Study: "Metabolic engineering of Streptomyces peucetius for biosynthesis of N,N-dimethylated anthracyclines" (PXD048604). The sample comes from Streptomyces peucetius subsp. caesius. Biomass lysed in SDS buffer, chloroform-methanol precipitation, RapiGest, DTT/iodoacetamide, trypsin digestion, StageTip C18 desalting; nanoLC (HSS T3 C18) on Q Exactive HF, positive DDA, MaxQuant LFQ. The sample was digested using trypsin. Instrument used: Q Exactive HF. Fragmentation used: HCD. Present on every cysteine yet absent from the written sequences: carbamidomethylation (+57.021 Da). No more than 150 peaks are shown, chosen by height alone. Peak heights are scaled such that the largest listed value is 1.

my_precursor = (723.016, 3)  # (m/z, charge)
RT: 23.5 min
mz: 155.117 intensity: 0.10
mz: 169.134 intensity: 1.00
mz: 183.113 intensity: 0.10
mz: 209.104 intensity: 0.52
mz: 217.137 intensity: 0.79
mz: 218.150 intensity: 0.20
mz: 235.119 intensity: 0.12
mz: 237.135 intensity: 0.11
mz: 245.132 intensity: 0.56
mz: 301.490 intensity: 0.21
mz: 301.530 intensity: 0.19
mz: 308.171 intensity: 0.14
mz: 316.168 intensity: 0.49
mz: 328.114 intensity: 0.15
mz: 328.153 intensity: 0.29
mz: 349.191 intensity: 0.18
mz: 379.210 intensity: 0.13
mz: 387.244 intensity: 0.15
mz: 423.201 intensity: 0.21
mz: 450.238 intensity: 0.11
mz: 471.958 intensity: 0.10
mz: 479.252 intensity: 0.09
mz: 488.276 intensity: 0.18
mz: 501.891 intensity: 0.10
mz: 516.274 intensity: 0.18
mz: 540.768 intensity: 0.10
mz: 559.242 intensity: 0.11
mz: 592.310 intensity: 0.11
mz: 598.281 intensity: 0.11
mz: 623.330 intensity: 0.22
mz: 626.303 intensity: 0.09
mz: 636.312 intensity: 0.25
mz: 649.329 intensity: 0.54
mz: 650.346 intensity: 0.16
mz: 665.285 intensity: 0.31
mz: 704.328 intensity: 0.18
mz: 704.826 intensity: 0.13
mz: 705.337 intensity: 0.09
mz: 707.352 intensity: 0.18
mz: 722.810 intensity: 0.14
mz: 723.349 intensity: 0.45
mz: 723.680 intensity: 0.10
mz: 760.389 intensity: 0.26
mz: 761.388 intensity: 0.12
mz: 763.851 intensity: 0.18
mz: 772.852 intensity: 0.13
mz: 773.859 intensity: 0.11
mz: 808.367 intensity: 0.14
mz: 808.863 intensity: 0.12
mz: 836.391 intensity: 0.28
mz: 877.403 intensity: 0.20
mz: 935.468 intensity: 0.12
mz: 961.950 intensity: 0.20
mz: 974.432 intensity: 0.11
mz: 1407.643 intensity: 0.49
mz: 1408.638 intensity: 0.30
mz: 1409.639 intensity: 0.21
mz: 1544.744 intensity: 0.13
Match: LMAVHAHPDDESSKGAATMAK, probability 99%
Explained intensity: 55%
Cleavages seen: 12 of 20
Source protein: Mycothiol S-conjugate amidase (mca, A0ABY6IAR1)
Organism: Streptomyces peucetius
Measured neutral mass: 2166.026 Da
Fragment matches: a2 = 217.14 | b2 = 245.13 | y7 = 649.33 | HA internal = 209.10 | b3 = 316.17 | y14 = 1407.64 | y14 13C = 1408.64 | b7 = 760.39 | b6 = 623.33 | y14 13C2 = 1409.64 | y2 = 218.15 | y19++ = 961.95 | y15-H2O++ = 763.85 | y3 = 349.19 | y14++ = 704.33 | PDD internal = 328.11 | AVH internal = 308.17 | y16++ = 808.37 | y14++ 13C = 704.83 | AVHA internal = 379.21 | y15++ = 772.85 | HP internal = 235.12 | b7 13C = 761.39 | y16++ 13C = 808.86 | y6 = 592.31 | y4 = 450.24 | y12++ = 598.28 | VH internal = 237.14 | y11++ = 540.77